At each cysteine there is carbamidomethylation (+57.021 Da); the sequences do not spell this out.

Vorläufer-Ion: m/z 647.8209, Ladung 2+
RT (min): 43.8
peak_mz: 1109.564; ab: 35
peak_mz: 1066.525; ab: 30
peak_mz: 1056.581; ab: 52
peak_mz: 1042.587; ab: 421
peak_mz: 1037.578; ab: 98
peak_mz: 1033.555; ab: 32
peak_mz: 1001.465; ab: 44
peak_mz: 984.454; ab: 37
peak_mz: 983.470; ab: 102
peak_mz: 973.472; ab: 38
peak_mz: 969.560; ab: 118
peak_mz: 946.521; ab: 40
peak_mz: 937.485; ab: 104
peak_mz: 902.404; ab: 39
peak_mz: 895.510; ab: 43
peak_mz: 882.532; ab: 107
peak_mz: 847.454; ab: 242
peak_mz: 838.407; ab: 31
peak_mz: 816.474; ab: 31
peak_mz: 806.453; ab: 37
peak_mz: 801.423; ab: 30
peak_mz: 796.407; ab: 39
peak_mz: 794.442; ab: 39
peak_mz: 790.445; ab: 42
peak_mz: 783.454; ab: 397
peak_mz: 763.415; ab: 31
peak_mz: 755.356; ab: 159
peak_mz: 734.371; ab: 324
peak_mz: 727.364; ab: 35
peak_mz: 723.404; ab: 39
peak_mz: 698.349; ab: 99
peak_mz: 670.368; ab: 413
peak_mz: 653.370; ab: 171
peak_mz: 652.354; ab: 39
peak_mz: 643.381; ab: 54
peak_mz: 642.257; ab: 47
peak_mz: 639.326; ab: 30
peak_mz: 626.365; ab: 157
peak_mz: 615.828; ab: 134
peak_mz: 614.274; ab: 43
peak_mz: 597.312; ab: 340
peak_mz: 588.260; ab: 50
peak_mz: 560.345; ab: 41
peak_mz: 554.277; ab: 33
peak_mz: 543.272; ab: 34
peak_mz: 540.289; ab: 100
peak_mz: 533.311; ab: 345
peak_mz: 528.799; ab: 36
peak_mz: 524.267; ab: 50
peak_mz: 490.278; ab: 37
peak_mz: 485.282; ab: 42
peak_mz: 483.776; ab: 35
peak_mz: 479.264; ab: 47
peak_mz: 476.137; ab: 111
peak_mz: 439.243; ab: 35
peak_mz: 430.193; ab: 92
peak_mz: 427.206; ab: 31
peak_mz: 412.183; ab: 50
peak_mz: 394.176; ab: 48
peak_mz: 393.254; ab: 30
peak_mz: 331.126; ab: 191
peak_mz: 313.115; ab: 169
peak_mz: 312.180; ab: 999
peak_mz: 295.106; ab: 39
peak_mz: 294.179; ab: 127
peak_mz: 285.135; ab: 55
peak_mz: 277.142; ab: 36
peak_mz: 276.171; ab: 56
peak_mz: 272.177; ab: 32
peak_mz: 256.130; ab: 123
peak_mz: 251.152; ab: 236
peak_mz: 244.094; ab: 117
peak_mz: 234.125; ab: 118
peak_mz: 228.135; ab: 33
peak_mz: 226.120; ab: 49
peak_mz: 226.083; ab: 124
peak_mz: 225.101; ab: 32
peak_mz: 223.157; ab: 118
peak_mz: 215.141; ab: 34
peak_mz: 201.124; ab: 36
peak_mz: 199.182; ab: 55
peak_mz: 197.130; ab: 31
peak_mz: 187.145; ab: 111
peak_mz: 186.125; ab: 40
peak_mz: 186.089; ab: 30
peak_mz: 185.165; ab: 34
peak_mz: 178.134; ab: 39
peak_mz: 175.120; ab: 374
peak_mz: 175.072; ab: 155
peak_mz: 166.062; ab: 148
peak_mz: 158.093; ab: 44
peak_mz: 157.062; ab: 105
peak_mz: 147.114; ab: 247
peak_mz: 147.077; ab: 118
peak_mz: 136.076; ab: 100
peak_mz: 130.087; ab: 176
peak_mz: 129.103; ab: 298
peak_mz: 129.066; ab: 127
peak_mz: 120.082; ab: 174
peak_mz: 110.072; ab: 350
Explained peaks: 147.114 y1 +K, 294.179 y2 +F, 393.254 y3 +V, 540.289 y4 +M(ox), 597.312 y5 +G, 734.371 y6 +H, 847.454 y7 +L, 946.521 y8 +V, 1033.555 y9 +S, 175.072 b2 +SS, 698.349 b7, 902.404 b9 +GM(ox), 1001.465 b10 +V, 129.103 y1-H2O, 130.087 y1-NH3, 276.171 y2-H2O, 533.311 y5-CH4SO, 670.368 y6-CH4SO, 783.454 y7-CH4SO, 969.560 y9-CH4SO, 157.062 b2-H2O, 244.094 b3-H2O, 331.126 b4-H2O, 430.193 b5-H2O, 543.272 b6-H2O, 838.407 b9-CH4SO, 983.470 b10-H2O, 147.077 a2, 615.828 p-CH4SO++, 639.326 p-NH3++, 110.072 Imm-H, 120.082 Imm-F
Candidate peptides: {"SSSSVLHGM(ox)VFK": "90%"}
PTMs: oxidation on M9
Chemical formula: C56H91N15O18S
Calculated monoisotopic mass: 1293.6387 Da
From protein: T-complex protein 1 subunit theta (CCT8, P50990)
Residues: 213-224
Order not shown by the fragments: none

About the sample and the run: Material from Homo sapiens was analysed. Frag. method: HCD.